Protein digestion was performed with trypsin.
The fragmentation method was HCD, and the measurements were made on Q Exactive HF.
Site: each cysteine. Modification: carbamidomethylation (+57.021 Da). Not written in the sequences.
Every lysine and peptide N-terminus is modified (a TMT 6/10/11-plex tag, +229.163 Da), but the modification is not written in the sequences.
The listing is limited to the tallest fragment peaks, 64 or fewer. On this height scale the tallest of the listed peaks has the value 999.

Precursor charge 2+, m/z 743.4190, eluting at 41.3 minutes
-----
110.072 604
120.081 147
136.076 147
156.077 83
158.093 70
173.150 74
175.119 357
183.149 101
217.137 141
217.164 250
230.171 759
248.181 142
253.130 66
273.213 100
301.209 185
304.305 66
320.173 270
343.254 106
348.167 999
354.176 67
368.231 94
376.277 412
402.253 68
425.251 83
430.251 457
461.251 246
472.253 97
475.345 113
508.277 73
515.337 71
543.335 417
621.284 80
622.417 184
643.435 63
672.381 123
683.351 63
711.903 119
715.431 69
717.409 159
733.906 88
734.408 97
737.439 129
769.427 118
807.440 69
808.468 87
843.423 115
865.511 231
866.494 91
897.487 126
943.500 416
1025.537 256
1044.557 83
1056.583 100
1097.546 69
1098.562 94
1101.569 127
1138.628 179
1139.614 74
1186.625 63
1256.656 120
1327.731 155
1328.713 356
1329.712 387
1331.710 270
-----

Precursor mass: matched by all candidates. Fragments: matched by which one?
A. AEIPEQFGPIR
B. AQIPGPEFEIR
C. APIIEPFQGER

(A)

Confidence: almost certain
Fragment assignments: 230.171 [cleaved tag]; 430.251 [b2]; 543.335 [b3]; 943.500 [y8]; 175.119 [y1]; 301.209 [b1]; 717.409 [y6]; 120.081 [Imm-F]; 1101.569 [b8]; 897.487 [b6]; 769.427 [b5]; 273.213 [a1]; 1056.583 [y9]; 734.408 [precursor-H2O++]; 472.253 [y8++]; 368.231 [y3-NH3]; 1044.557 [b7]; 425.251 [y4-NH3]; 515.337 [a3]; 158.093 [y1-NH3]; 402.253 [a2]